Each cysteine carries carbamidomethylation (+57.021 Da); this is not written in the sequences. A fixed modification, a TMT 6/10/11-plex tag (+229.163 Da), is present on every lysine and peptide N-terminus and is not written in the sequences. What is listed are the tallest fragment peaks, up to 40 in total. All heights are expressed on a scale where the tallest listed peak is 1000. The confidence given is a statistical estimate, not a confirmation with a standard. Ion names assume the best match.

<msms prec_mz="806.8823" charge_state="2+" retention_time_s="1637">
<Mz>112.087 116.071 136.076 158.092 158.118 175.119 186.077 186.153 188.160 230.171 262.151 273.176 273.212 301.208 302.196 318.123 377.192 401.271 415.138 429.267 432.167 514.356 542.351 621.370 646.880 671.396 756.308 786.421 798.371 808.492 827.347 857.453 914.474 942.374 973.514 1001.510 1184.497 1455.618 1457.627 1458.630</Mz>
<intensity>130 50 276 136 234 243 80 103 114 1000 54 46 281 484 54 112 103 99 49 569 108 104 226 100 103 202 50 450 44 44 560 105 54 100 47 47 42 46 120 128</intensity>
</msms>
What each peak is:
y1 +R: 175.119
y6: 756.308
y7 +A: 827.347
y8 +D: 942.374
y10 +LE: 1184.497
b1 +A: 301.208
b2 +Q: 429.267
b3 +L: 542.351
b4 +E: 671.396
b5 +D: 786.421
b6 +A: 857.453
b7 +G: 914.474
b8 +S: 1001.510
y1-NH3: 158.092
y2-NH3: 318.123
y3-NH3: 432.167
a1: 273.212
a2: 401.271
a3: 514.356
a8: 973.514
p-NH3++: 798.371
imm. R-NH3: 112.087
imm. Y: 136.076
tag ion: 230.171
Best candidate: AQLEDAGSYNCR
P(correct): 0.99
Formula: C63[13C]4H106N19[15N]O24S | Calculated monoisotopic mass: 1611.7514 Da | Mass error: -0.8 ppm | Intensity explained: 79% | Backbone bonds with an ion: 9 of 11 | From protein: Titin (Ttn, A2ASS6) | Protein positions: 14313-14324 | Taxon: Mus musculus | Specificity: one end was not made by the enzyme

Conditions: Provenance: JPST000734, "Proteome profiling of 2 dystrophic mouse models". Derived from Mus musculus. Experimental condition: strain: C57BL/6 background; material: tibialis anterior muscle; health: mixed: healthy and Duchenne muscular dystrophy models; time: 80 weeks of age; multiplexed genotypes: wild type, mdx, mdx52 (3 mice each); fraction: IEF fraction 34. The proteins underwent trypsin digestion. Acquisition details: instrument Q Exactive, fragmentation HCD.